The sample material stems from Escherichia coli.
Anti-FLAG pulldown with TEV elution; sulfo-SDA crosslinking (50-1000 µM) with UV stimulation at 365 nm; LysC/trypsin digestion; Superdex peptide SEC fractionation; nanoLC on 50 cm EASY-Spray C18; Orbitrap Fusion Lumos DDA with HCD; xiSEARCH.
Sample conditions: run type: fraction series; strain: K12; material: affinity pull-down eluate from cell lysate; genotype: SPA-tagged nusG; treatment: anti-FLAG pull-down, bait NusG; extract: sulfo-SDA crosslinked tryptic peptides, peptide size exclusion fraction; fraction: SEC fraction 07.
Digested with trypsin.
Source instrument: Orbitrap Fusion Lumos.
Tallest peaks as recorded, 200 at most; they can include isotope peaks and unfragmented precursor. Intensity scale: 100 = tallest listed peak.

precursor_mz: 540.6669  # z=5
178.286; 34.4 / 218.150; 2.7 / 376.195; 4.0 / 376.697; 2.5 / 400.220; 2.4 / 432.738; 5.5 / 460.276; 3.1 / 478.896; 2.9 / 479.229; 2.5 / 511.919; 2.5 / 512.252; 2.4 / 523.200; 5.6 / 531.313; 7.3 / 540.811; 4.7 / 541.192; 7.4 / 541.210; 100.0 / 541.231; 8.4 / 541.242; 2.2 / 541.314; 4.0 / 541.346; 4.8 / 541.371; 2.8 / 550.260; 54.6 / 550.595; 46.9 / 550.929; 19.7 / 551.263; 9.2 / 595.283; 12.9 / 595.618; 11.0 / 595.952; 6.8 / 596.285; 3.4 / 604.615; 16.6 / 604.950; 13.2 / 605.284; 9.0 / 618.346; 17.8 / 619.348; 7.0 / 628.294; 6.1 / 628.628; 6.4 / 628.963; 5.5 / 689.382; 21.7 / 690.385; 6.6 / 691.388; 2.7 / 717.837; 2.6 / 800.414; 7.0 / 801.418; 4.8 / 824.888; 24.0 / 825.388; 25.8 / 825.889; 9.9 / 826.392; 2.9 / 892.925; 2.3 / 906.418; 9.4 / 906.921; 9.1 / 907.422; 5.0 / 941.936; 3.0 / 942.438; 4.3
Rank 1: RKAEEHISSSHGDVDYAQASAELAK
Match confidence: almost certain
Close rivals: none
Formula: C113H179N35O42 | Calculated mass: 2698.2947 Da | Mass error: +1.3 ppm | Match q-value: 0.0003 | Protein: ATP synthase epsilon chain (atpC, P58646) | Observed mass: 2698.298 Da
Labelled peaks: 550.260 (b15+++), 550.595 (b15+++ isotope), 825.388 (b15++ isotope), 824.888 (b15++), 689.382 (y7), 550.929 (b15+++ 2nd isotope), 618.346 (y6), 604.615 (b16+++), 604.950 (b16+++ isotope), 825.889 (b15++ 2nd isotope), 906.418 (b16++), 551.263 (b15+++ 3rd isotope), 906.921 (b16++ isotope), 605.284 (b16+++ 2nd isotope), 531.313 (y5), 619.348 (y6 isotope), 800.414 (y8-NH3), 690.385 (y7 isotope), 628.628 (b17+++ isotope), 628.294 (b17+++), 628.963 (b17+++ 2nd isotope), 432.738 (b7++), 907.422 (b16++ 2nd isotope), 801.418 (y8-NH3 isotope), 942.438 (b17++ isotope), 376.195 (b6++), 460.276 (y4), 941.936 (b17++), 826.392 (b15++ 3rd isotope), 478.896 (b13+++), 218.150 (y2), 691.388 (y7 2nd isotope), 717.837 (b13++), 511.919 (b14+++), 479.229 (b13+++ isotope), 376.697 (b6++ isotope), 400.220 (y8-H2O++), 512.252 (b14+++ isotope)